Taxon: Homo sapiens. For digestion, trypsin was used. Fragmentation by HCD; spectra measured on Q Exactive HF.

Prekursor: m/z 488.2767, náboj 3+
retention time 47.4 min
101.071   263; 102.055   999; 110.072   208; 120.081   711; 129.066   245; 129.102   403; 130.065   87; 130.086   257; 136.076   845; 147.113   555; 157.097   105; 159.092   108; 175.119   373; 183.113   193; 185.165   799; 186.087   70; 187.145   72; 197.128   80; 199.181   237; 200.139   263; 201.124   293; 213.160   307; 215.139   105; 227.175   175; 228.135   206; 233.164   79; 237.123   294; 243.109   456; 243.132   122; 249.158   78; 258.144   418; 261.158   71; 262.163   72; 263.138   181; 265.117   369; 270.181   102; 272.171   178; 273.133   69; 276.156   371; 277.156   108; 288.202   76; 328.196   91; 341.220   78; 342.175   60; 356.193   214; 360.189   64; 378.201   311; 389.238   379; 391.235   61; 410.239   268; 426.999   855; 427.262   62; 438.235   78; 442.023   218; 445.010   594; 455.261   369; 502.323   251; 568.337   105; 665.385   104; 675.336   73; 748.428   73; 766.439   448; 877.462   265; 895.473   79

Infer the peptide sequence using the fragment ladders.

From precursor m/z 488.2767 and charge 3+, the neutral mass comes to 1461.808 Da.

For the y series, read from the C-terminus and start from water plus a proton (19.018):
y1 147.113: +128.095 = K
y2 276.156: +129.043 = E
y3 389.238: +113.082 = L/I
y4 502.323: +113.085 = L/I
y5 665.385: +163.062 = Y
y6 766.439: +101.054 = T
y7 895.473: +129.034 = E
The gap from the last y ion to the whole peptide (MH+) is 567.34, which corresponds to an open gap

Series: b; read from: N-terminus; start: a proton (1.007):
b2 213.160: +212.153 = maybe L/I + V; order not shown
b3 270.181: +57.021 = G
b4 341.220: +71.039 = A
b5 455.261: +114.041 = N
b6 568.337: +113.076 = L/I

That gives <212.153>GANLETYLLEK; these steps do not settle the rest. I and L are not distinguished.

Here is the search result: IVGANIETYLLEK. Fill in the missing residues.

IV weighs 212.152, for the gap of 212.153.
The whole peptide comes to 1461.808 Da, against 1461.808 measured.

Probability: 99%
Matched peaks: imm E = 102.06, y1-18 = 129.10, y1-17 = 130.09, imm Y = 136.08, y1 = 147.11, a2 = 185.17, b2 = 213.16, internal VGA = 228.14, internal GAN = 243.11, y2-18 = 258.14, b3 = 270.18, y2 = 276.16, b4 = 341.22, internal VGAN = 342.18, internal GANI = 356.19, internal TYL-18 = 360.19, internal TYL = 378.20, y3 = 389.24, b5-17 = 438.24, b5 = 455.26, y4 = 502.32, b6 = 568.34, y5 = 665.39, y6-18 = 748.43, y6 = 766.44, y7-18 = 877.46, y7 = 895.47